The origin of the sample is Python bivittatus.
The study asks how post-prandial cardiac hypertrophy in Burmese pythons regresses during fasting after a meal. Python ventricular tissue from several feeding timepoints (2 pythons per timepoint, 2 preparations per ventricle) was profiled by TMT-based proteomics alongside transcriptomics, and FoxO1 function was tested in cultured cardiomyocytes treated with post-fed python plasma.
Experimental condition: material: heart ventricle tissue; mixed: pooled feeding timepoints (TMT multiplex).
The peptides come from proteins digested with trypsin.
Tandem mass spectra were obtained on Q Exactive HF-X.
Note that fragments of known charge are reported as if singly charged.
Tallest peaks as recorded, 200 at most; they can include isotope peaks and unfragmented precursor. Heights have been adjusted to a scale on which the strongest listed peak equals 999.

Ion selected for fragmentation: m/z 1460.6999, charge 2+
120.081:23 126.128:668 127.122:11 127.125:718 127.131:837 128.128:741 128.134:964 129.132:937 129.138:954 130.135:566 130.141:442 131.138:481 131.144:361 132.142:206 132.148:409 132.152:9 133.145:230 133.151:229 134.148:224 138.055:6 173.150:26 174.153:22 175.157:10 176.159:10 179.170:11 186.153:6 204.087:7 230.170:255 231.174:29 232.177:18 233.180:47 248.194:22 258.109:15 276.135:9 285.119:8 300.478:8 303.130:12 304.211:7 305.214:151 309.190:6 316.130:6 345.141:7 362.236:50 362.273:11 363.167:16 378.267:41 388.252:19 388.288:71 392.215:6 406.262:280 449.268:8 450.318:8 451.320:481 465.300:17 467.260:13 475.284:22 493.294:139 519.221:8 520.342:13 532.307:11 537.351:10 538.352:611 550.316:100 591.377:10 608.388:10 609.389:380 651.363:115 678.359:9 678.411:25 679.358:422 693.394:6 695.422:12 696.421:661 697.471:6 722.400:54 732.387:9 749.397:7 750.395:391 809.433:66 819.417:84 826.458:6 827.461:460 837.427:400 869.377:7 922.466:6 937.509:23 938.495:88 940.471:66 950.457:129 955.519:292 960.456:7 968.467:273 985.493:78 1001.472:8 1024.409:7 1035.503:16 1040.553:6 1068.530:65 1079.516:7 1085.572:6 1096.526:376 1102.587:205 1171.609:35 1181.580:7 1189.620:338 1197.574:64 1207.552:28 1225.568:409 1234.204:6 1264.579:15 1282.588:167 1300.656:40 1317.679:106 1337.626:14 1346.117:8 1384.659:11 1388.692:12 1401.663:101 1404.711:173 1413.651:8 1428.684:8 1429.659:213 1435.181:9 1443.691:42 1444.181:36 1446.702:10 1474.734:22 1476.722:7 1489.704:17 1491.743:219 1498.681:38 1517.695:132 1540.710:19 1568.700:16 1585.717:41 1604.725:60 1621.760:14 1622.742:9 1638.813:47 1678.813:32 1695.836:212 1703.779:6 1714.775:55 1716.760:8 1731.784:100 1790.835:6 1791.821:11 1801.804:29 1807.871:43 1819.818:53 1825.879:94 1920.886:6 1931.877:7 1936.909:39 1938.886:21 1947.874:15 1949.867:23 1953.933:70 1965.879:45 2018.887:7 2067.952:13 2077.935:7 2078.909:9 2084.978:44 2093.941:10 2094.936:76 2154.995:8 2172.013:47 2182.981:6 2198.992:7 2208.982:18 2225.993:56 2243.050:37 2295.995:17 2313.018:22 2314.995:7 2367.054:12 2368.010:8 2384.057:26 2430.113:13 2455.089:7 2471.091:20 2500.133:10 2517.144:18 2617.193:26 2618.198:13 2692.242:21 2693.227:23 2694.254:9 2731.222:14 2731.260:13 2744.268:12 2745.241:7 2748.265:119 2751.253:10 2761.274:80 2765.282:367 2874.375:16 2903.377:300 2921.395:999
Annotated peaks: y1 +K(+304.21) 451.320; y2 +S 538.352; y3 +A 609.389; y4 +S 696.421; y5 +M 827.461; y6 +Q 955.519; y7 +F 1102.587; y8 +S 1189.620; y9 +Q 1317.679; y10 +S 1404.711; y11 +S 1491.743; y12 +F 1638.813; y13 +G 1695.836; b1 +(+304.21)-T 406.262; b2 +S 493.294; b3 +G 550.316; b4 +E 679.358; b5 +A 750.395; b6 +S 837.427; b7 +M 968.467; b8 +Q 1096.526; b9 +E 1225.568; b10 +G 1282.588; b11 +F 1429.659; b14 +SSQ 1731.784; b16 +SF 1965.879; b17 +Q 2093.941; y2-H2O 520.342; y3-H2O 591.377; y4-H2O 678.411; y6-H2O 937.509; y6-NH3 938.495; y7-NH3 1085.572; y8-H2O 1171.609; y9-NH3 1300.656; y13-NH3 1678.813; b2-H2O 475.284; b3-H2O 532.307; b5-H2O 732.387; b6-H2O 819.417; b7-H2O 950.457; b9-H2O 1207.552; b10-H2O 1264.579; b12-H2O 1498.681; b13-H2O 1585.717; b16-H2O 1947.874; a1 378.267; a2 465.300; a4 651.363; a5 722.400; a6 809.433; a7 940.471; a8 1068.530; a9 1197.574; a11 1401.663; a14 1703.779; QE internal 258.109; FQ internal 276.135; SSQ-H2O internal 285.119; SSQ internal 303.130; SGEA internal 345.141; QSF internal 363.167; F immonium 120.081; whole tag 305.214; tag reporter 126.128; tag reporter 127.122; tag reporter 127.125; tag reporter 127.131; tag reporter 128.128; tag reporter 128.134; tag reporter 129.132; tag reporter 129.138; tag reporter 130.135; tag reporter 130.141; tag reporter 131.138; tag reporter 131.144; tag reporter 132.142; tag reporter 132.148; tag reporter 132.152; tag reporter 133.145; tag reporter 133.151; tag reporter 134.148
Candidate: (+304.21)-TSGEASMQEGFSSQSFQMSASK(+304.21), probability 0.99
Calculated monoisotopic mass: 2919.3876 Da
Mass error: -0.8 ppm
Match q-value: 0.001
Order not shown by the fragments: none